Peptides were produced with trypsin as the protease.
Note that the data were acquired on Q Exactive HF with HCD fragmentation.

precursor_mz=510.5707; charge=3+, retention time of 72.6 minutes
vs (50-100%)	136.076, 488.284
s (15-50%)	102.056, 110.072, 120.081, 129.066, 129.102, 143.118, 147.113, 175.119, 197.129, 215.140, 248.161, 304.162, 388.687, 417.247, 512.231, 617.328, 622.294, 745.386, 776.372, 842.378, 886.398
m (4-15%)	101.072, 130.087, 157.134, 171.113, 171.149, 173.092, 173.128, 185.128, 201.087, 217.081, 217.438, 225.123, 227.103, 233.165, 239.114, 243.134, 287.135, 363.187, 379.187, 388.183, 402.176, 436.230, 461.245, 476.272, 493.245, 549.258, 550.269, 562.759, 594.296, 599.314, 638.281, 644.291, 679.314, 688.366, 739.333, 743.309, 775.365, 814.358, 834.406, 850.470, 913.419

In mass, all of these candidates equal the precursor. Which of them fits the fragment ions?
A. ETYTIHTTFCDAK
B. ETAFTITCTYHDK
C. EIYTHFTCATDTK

Candidate C: EIYTHFTCATDTK.

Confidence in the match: 99%
Fragment annotation:
102.056	a(1)
110.072	imm. H
120.081	imm. F
129.102	y(1)-H2O
130.087	y(1)-NH3
136.076	imm. Y
147.113	y(1)
173.092	y(3)-H2O 2+
215.140	a(2)
225.123	b(2)-H2O
243.134	b(2)
248.161	y(2)
363.187	y(3)
388.183	b(3)-H2O
402.176	int. YTH
512.231	y(9) 2+
562.759	y(10) 2+
638.281	y(6)
644.291	y(11) 2+
739.333	y(7)
886.398	y(8)